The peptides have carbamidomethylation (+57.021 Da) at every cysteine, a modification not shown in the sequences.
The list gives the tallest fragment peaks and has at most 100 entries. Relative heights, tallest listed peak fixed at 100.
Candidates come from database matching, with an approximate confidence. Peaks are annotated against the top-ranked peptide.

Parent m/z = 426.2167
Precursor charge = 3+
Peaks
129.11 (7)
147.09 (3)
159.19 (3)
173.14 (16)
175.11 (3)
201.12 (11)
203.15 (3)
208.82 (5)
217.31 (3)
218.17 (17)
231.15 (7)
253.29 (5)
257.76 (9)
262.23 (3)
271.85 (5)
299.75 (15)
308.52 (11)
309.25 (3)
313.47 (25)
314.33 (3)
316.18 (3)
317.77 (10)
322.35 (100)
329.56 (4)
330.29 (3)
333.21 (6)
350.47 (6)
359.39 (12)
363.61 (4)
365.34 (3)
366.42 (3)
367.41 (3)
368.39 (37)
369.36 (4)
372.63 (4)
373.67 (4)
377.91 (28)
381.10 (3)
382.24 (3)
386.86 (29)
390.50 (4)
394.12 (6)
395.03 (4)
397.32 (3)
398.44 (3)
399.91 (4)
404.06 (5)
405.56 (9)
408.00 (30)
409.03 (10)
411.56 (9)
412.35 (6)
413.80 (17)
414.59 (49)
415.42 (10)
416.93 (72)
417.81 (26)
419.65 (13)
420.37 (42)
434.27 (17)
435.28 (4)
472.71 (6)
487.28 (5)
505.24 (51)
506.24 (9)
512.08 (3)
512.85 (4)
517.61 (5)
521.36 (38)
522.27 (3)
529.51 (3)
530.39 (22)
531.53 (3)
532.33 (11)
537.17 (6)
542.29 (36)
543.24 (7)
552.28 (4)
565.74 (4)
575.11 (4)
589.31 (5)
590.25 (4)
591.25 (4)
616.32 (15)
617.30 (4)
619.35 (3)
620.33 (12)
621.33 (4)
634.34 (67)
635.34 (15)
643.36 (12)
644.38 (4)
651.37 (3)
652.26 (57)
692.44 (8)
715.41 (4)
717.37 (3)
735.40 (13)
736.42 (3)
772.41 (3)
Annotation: 147.09 y_1 +K; 218.17 y_2 +A; 333.21 y_3 +D; 434.27 y_4 +T; 505.24 y_5 +A; 634.34 y_6 +E; 317.77 y_6++; 735.40 y_7 +T; 368.39 y_7++; 542.29 b_5; 643.36 b_6 +T; 322.35 b_6++; 772.41 b_7 +E; 386.86 b_7++; 530.39 b_10++ +ATD; 201.12 y_2-NH3; 487.28 y_5-H2O; 616.32 y_6-H2O; 359.39 y_7-H2O++; 377.91 b_7-H2O++; 521.36 b_10-H2O++; 420.37 p-H2O+++; 435.28 y_4 isotope; 506.24 y_5 isotope; 543.24 b_5 isotope; 635.34 y_6 isotope; 644.38 b_6 isotope; 736.42 y_7 isotope
Ranked matches:
  KDGQITEATDAK - 0.99
Modified residues: none
Molecular formula: C52H89N15O22
Calculated monoisotopic mass: 1275.6307 Da
Precursor mass error: -1.9 ppm
Intensity explained: 50%
Backbone bonds with an ion: 7 of 11
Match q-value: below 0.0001
Precursor neutral mass: 1275.628 Da
Order taken from the database: K1-I5

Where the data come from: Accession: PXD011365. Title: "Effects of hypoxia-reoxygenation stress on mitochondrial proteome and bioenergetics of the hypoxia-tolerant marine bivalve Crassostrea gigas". The sample was taken from Magallana gigas. Sample conditions: material: gill mitochondria; extract: phosphoprotein-enriched mitochondrial proteins. Proteins were proteolysed with trypsin. Expect fragment mass errors of up to 0.5 m/z.